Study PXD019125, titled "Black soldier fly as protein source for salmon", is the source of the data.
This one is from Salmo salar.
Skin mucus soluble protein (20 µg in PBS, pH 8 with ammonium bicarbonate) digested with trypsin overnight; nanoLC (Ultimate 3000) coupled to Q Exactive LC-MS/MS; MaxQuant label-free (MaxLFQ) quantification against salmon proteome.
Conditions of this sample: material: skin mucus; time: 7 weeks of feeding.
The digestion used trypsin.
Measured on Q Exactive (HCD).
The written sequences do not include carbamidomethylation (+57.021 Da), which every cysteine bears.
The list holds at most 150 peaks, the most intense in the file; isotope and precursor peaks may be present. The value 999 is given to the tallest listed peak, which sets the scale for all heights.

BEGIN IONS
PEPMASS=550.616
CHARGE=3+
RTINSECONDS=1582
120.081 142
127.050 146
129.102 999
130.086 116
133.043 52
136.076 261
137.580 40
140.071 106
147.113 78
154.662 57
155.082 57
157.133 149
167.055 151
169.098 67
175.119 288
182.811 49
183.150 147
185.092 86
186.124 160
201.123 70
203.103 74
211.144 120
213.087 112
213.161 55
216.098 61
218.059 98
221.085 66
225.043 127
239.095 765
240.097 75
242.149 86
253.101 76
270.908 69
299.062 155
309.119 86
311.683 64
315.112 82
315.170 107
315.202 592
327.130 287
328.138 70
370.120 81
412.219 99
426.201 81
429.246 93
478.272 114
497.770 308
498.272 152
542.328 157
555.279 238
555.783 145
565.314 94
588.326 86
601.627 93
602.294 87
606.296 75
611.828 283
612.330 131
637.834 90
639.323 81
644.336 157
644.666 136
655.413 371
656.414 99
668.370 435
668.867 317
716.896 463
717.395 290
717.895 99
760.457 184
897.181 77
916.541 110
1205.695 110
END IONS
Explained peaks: 716.896 y12(2+); 668.370 y11(2+); 668.867 y11(2+) M+1; 497.770 y8(2+); 717.395 y12(2+) M+1; 175.119 y1; 611.828 y10(2+); 555.279 y9(2+); 498.272 y8(2+) M+1; 555.783 y9(2+) M+1; 612.330 y10(2+) M+1; 717.895 y12(2+) M+2; 218.059 b2; 565.314 y5; 315.112 b3; 133.043 a1
Peptide candidates:
  CGPLIDLCRGPHVR (confidence 99%)
Modifications: only the fixed ones
Monoisotopic mass: 1648.8290 Da
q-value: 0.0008
Order taken from the database: C1-G2, L7-R9, G10-V13